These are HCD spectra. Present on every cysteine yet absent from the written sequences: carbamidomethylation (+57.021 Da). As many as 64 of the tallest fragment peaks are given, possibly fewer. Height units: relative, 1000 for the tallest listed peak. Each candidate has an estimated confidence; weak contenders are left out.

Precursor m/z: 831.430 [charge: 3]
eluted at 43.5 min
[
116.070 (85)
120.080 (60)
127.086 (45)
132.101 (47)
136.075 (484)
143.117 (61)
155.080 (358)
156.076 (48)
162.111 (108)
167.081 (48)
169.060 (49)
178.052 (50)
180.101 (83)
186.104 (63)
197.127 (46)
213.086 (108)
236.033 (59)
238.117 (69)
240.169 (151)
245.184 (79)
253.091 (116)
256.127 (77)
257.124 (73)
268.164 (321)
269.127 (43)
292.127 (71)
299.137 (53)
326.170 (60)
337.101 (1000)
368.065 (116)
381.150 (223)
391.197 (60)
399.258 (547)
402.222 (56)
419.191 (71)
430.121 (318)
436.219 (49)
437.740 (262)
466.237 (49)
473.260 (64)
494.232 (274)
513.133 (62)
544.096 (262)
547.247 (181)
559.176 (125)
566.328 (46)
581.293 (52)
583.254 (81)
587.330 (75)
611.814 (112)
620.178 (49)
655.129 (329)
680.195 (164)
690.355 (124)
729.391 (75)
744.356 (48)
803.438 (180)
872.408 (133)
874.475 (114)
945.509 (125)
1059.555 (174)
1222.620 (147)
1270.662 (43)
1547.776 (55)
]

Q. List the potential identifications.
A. DHQIPVIAANYPDLPSAYQPGIL 0.99

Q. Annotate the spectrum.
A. 132.101 y_1, 245.184 y_2, 399.258 y_4, 1270.662 y_12, 253.091 b_2, 381.150 b_3, 494.232 b_4, 690.355 b_6, 803.438 b_7, 402.222 b_7 2+, 874.475 b_8, 437.740 b_8 2+, 945.509 b_9, 473.260 b_9 2+, 1059.555 b_10, 1222.620 b_11, 611.814 b_11 2+, 1547.776 b_14, 466.237 a_4, 238.117 int PSA-H2O, 256.127 int PSA, 257.124 int AAN, 268.164 int PGI, 326.170 int PDL, 419.191 int PSAY, 547.247 int PSAYQ, 566.328 int PVIAAN, 581.293 int PDLPSA, 136.075 Y immonium

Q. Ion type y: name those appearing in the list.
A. y1, y2, y4 and y12.

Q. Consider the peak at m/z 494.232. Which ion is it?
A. The ion at m/z 494.232 is b_4, corresponding to the first 4 residues (DHQI), charge 1+.

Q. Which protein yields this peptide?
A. Endosialin (CD248, Q9HCU0), residues 479 to 501.

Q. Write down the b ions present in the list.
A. b2, b3, b4, b6, b7, b8, b9, b10, b11 and b14.